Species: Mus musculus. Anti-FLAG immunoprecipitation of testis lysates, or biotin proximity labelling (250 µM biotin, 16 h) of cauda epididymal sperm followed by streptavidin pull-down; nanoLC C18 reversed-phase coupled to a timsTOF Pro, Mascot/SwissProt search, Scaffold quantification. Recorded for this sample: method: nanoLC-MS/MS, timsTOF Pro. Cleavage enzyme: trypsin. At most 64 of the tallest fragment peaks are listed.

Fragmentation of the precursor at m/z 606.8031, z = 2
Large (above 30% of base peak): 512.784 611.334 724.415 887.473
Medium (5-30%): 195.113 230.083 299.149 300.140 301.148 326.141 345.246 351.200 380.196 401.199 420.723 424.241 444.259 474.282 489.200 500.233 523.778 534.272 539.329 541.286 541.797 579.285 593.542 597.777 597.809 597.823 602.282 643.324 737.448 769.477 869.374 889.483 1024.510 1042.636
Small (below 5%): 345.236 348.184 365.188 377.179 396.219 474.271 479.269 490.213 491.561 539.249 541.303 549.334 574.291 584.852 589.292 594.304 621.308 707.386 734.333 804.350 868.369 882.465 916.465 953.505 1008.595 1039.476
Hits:
- MGHYLHEVAR (prob. 0.99)
Calculated mass: 1211.5870 Da; Precursor mass error: +3.9 ppm; Bond coverage: 7 of 9; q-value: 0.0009; Source protein: Albumin (Alb, P07724); Location: 159-168; Precursor neutral mass: 1211.592 Da; Cleavage: one end was not made by the enzyme; Order not fixed by the main ion series: V8-R10
Peak identities: int. LHE (380.20); y4 (474.27); int. LHEV (479.27); b4 (489.20); y8++ (512.78); y9++ (541.29); y5-NH3 (594.30); parent-H2O++ (597.81); b5 (602.28); y5 (611.33); y6-NH3 (707.39); y6 (724.42); b7 (868.37); y7 (887.47)